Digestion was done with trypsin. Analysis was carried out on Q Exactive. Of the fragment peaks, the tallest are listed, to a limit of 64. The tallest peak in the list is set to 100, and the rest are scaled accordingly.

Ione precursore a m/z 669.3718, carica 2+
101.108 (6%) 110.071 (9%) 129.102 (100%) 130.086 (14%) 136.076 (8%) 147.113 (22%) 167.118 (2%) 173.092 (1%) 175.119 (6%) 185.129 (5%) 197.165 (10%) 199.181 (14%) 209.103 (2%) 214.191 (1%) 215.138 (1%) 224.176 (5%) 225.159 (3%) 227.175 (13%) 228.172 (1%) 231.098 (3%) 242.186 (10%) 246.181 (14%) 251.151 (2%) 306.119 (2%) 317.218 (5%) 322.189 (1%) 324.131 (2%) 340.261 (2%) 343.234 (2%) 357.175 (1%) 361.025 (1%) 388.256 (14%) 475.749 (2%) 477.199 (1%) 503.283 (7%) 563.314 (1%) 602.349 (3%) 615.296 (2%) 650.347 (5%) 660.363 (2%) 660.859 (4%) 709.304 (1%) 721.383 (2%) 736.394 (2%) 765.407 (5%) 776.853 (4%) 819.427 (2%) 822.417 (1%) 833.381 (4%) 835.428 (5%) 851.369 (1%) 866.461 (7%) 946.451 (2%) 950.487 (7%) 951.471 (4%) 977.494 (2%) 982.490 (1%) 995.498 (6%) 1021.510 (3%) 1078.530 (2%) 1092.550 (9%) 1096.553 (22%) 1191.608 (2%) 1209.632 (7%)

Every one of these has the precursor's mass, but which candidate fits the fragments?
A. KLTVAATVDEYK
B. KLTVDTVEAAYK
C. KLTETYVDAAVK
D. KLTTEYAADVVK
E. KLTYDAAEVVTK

Select C (KLTETYVDAAVK). b and y ions matched in the spectrum: 7 for A, 7 for B, 18 for C, 12 for D and 7 for E.

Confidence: 0.99
Annotated peaks: y1+ (147.11); y2+ (246.18); y3+ (317.22); y4+ (388.26); y5+ (503.28); y6+ (602.35); y7+ (765.41); y8+ (866.46); y9+ (995.50); y10+ (1096.55); y11+ (1209.63); b2+ (242.19); b3+ (343.23); b6+ (736.39); b8+ (950.49); b8++ (475.75); b9+ (1021.51); b10+ (1092.55); y1-H2O+ (129.10); y1-NH3+ (130.09); y2-H2O+ (228.17); y9-H2O+ (977.49); y10-H2O+ (1078.53); b2-H2O+ (224.18); b2-NH3+ (225.16); a1+ (101.11); a2+ (214.19); precursor-H2O++ (660.36); precursor-NH3++ (660.86); internal-LT (215.14); internal-TE (231.10); internal-VDAA (357.18); imm. Y (136.08)